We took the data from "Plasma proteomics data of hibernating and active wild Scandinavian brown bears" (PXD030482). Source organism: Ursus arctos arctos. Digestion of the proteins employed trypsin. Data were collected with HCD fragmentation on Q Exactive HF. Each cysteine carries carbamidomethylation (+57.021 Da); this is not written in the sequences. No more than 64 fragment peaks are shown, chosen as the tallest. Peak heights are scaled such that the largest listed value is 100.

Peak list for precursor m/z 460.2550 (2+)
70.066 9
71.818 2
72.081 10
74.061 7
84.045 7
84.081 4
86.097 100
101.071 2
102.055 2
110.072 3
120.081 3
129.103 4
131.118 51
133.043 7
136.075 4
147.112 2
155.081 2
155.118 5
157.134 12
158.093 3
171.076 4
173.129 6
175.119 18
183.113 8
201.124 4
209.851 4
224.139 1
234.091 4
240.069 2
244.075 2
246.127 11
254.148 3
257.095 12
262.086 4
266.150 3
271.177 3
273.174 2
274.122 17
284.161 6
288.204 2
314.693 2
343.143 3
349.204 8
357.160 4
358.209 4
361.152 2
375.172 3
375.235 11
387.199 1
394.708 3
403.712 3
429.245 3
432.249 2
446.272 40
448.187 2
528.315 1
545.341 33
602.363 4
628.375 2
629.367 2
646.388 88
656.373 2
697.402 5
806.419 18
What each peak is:
  175.119 y1 +R
  288.204 y2 +L
  375.235 y3 +S
  446.272 y4 +A
  545.341 y5 +V
  273.174 y5^2
  646.388 y6 +T
  806.419 y7 +C
  403.712 y7^2
  274.122 b2 +LC
  375.172 b3 +T
  158.093 y1-17
  271.177 y2-17
  358.209 y3-17
  429.245 y4-17
  528.315 y5-17
  628.375 y6-18
  629.367 y6-17
  314.693 y6-18^2
  394.708 y7-18^2
  357.160 b3-18
  246.127 a2
  173.129 internal-TV-28
  183.113 internal-TV-18
  201.124 internal-TV
  234.091 internal-CT-28
  244.075 internal-CT-18
  262.086 internal-CT
  343.143 internal-CTV-18
  361.152 internal-CTV
  72.081 imm V
  74.061 imm T
  86.097 imm L/I
  133.043 imm C(cam)
First choice: LCTVASLR
Assignment confidence: very strong
Modifications: only the fixed ones; Elemental formula: C38H70N12O12S; Calculated mass: 918.4957 Da; Error: -0.3 ppm; Backbone bonds with an ion: 7 of 7; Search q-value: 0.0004; Measured neutral mass: 918.495 Da; Stretches of unproven order: none